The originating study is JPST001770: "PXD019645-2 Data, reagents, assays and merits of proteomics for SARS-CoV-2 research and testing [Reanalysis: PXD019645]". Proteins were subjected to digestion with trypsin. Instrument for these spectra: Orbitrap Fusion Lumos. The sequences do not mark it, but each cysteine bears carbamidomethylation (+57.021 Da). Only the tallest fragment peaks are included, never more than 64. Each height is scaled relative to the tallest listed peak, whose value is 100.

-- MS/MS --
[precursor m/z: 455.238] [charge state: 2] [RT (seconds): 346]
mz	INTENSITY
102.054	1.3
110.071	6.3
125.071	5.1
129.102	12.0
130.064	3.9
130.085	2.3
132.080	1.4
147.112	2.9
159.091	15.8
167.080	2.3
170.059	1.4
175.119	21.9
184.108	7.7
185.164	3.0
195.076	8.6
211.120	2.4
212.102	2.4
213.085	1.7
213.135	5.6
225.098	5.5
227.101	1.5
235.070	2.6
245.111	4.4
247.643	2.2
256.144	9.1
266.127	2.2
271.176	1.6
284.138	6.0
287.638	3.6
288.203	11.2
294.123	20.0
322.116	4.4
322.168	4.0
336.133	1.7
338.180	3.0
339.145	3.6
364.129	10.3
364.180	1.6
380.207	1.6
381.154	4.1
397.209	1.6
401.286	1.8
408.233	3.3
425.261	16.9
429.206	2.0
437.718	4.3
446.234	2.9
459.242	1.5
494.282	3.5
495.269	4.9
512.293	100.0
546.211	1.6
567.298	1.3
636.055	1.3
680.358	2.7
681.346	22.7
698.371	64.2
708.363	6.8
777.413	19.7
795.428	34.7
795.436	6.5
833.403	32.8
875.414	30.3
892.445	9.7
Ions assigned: y1 at 175.12; y2 at 288.20; y3 at 425.26; y4 at 512.29; y5 at 698.37; y6 at 795.43; b2 at 212.10; y2-NH3 at 271.18; y3-NH3 at 408.23; y4-H2O at 494.28; y4-NH3 at 495.27; y4-H2O++ at 247.64; y5-H2O at 680.36; y5-NH3 at 681.35; y6-H2O at 777.41; b2-NH3 at 195.08; b3-NH3 at 381.15; a2 at 184.11; precursor-H2O++ at 446.23; internal SH at 225.10; internal PW-CO at 256.14; internal PW at 284.14; internal SHL at 338.18; immonium H at 110.07; immonium W at 159.09
Top candidate: NPWSHLR (confidence 0.99)
PTMs: none; Molecular formula: C41H60N14O10; Monoisotopic mass: 908.4617 Da; Matched intensity: 65%; Residues the ladder does not order: none